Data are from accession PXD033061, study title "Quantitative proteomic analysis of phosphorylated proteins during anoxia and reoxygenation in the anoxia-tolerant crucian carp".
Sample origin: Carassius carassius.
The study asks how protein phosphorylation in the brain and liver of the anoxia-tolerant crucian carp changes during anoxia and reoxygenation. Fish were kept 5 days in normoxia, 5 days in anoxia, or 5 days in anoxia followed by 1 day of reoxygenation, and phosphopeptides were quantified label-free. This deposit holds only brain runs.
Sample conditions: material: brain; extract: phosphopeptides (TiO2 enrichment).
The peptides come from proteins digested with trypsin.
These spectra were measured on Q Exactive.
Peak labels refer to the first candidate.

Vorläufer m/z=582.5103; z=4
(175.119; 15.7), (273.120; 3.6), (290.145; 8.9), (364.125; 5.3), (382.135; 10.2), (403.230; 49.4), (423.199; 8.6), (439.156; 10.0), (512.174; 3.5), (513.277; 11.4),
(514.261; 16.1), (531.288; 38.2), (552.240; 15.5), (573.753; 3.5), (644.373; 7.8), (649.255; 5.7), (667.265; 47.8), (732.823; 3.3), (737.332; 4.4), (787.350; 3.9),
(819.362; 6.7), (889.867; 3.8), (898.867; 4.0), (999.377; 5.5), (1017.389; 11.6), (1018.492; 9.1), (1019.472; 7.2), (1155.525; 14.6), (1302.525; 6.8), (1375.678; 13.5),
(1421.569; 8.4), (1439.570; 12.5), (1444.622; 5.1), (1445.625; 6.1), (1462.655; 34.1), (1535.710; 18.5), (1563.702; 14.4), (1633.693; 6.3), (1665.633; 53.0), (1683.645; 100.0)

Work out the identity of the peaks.
175.119: y1, 273.120: y2-NH3, 290.145: y2, 364.125: b3-H2O, 382.135: b3, 403.230: y3, 423.199: internal-HGID, 439.156: b4, 513.277: y4-H2O, 514.261: y4-NH3, 531.288: y4, 552.240: b5, 644.373: y5, 649.255: b6-H2O, 667.265: b6, 889.867: b17-H2O++, 898.867: b17++, 1445.625: y13-NH3, 1462.655: y13, 1563.702: y14, 1665.633: b16-H2O, 1683.645: b16

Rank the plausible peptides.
{"DEHGIDPTGSYHGDSDLQLDR": "secure, 99%"}

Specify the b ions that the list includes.
b3, b4, b5, b6, b16 and b17.

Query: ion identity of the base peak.
The peak at m/z 1683.645 is assigned to b16, which represents the first 16 residues (DEHGIDPTGSYHGDSD), charge 1+.